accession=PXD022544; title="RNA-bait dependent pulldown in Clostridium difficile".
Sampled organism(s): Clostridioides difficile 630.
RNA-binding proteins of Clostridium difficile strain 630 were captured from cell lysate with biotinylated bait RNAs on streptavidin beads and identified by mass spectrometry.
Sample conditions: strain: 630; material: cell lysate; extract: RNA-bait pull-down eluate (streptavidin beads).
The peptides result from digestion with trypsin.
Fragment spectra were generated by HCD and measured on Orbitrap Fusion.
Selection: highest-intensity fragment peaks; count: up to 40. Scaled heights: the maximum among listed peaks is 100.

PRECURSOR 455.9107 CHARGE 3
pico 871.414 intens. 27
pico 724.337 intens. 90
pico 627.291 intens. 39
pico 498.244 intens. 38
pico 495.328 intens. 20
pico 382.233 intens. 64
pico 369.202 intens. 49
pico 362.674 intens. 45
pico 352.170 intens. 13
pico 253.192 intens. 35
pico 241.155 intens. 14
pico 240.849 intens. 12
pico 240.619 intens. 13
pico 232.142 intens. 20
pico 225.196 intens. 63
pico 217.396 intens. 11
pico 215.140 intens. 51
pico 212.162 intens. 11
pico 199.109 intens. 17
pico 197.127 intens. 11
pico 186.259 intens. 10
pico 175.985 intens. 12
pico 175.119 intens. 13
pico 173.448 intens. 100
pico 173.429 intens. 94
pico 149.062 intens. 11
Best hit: (+26.02)-ILEIFPEEHGR
Chance of being right: 90%
Mods: an acetaldehyde adduct on the N-terminus; Calculated mass: 1364.7089 Da; Share of listed intensity explained: 60%; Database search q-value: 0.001; Taxon: Clostridioides difficile; Order not shown by the fragments: I1-L2
Fragment annotation: y1 175.119; a2 225.196; y2 232.142; y4-H2O 2+ 240.619; b2 253.192; y3-NH3 352.170; y6 2+ 362.674; y3 369.202; b3 382.233; b4 495.328; y4 498.244; y5 627.291; y6 724.337; y7 871.414